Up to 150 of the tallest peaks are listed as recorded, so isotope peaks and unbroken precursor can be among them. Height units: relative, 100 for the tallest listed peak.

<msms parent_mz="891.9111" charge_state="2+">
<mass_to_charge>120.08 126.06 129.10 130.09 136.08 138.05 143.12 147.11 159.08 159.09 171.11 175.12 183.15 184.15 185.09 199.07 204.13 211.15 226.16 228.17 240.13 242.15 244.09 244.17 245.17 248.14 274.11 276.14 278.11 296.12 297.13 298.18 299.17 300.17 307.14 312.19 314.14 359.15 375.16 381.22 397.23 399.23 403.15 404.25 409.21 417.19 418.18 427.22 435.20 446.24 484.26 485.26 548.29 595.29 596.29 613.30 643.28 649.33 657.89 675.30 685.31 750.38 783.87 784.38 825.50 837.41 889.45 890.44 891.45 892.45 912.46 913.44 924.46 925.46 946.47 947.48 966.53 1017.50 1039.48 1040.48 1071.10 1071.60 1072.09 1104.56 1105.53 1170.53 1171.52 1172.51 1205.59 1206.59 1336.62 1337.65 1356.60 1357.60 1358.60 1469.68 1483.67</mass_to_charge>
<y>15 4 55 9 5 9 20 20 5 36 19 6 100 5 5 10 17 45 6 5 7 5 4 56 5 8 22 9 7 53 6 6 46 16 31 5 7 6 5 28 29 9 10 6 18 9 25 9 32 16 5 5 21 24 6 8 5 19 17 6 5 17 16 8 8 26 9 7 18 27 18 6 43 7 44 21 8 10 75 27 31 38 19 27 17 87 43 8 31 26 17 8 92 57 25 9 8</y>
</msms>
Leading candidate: ESPIWMDSSTTLQC[Carbamidomethyl]K [0.99]
Modified residues: carbamidomethylation on C14; Elemental formula: C75H119N19O27S2; Calculated monoisotopic mass: 1781.7964 Da; Precursor mass error: +6.3 ppm; Measured neutral mass: 1781.808 Da; Residues the ladder does not order: E1-S2
Interpreted peaks: 147.11 is y_1 | 307.14 is y_2 | 435.20 is y_3 | 548.29 is y_4 | 649.33 is y_5 | 750.38 is y_6 | 837.41 is y_7 | 924.46 is y_8 | 1039.48 is y_9 | 1170.53 is y_10 | 1356.60 is y_11 | 1469.68 is y_12 | 783.87 is y_13++ | 314.14 is b_3 | 427.22 is b_4 | 613.30 is b_5 | 129.10 is y_1-H2O | 130.09 is y_1-NH3 | 417.19 is y_3-H2O | 418.18 is y_3-NH3 | 199.07 is b_2-H2O | 296.12 is b_3-H2O | 409.21 is b_4-H2O | 595.29 is b_5-H2O | 399.23 is a_4 | 183.15 is PI-CO internal | 185.09 is SP internal | 211.15 is PI internal | 242.15 is LQ internal | 298.18 is SPI internal | 397.23 is PIW internal | 484.26 is SPIW internal | 159.09 is immonium W | 184.15 is PI-CO internal isotope | 297.13 is b_3-H2O isotope | 596.29 is b_5-H2O isotope | 784.38 is y_13++ isotope | 925.46 is y_8 isotope | 1040.48 is y_9 isotope | 1171.52 is y_10 isotope | 1357.60 is y_11 isotope | 1358.60 is y_11 2nd isotope

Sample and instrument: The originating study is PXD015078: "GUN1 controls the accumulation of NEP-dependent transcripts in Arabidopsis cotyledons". The material is from Arabidopsis thaliana. Experimental condition: strain: Col-0; genotype: wild type; material: seedlings (cotyledons); treatment: lincomycin; time: 6 days after sowing; extract: soluble protein fraction. The protein sample was treated with trypsin for digestion. Note that the instrument was Q Exactive.